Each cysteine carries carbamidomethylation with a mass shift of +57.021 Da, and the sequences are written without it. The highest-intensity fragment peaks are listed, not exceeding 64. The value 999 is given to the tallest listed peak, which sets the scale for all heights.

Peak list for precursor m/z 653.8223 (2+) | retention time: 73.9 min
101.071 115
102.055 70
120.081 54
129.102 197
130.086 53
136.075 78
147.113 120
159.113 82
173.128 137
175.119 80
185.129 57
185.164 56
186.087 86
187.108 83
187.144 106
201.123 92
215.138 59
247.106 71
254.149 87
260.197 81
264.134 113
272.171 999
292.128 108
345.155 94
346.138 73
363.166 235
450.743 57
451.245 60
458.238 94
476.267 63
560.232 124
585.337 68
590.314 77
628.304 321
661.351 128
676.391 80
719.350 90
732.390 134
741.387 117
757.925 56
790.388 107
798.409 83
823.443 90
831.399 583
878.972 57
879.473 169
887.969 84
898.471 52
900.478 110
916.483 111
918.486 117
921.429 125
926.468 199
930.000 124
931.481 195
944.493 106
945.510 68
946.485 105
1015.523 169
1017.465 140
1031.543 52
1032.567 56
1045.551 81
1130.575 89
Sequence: QYALPFEADPR
Certainty: very strong, 99%
Other possibilities: n/a
Elemental formula: C60H87N15O18; Calculated monoisotopic mass: 1305.6354 Da; Precursor error: -4.1 ppm; Share of listed intensity explained: 44%; Bonds covered: 6 of 10; Order not shown by the fragments: Q1-Y2, P5-E7, A8-D9
Assigned peaks: 272.17: y2 | 831.40: y7 | 363.17: b3 | 926.47: y8-H2O | 1015.52: y9 | 1017.47: b9-H2O | 560.23: internal PFEAD | 101.07: a1 | 264.13: a2 | 292.13: b2 | 944.49: y8 | 345.16: b3-H2O | 458.24: y4 | 175.12: y1 | 136.08: imm Y | 346.14: b3-NH3 | 102.06: imm E | 185.13: internal AL | 120.08: imm F
Probably mixed in: VSEMIDKLVDVAAAEKDK [z=3] - 147.11: y1 | 187.11: b2 | 590.31: y5 | 661.35: y6 | 732.39: y7 | 916.48: b8 | 946.49: y9 | 1045.55: y10 | 1130.58: b10

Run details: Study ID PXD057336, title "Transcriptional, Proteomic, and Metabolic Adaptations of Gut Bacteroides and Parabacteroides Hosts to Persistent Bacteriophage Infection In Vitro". The study asks how gut Bacteroides and Parabacteroides hosts adapt to persistent phage infection (crAss-like and other phages), allowing phage and host to coexist. Four phage-host pairs were serially co-cultured with phage, or without phage as controls, for 5 days in FAB medium, with 4 biological replicates each. Cell pellets and culture supernatants were collected at mid-log phase on day 5 for proteomics. Digestion enzyme: trypsin. Setup: Orbitrap Exploris 480, HCD.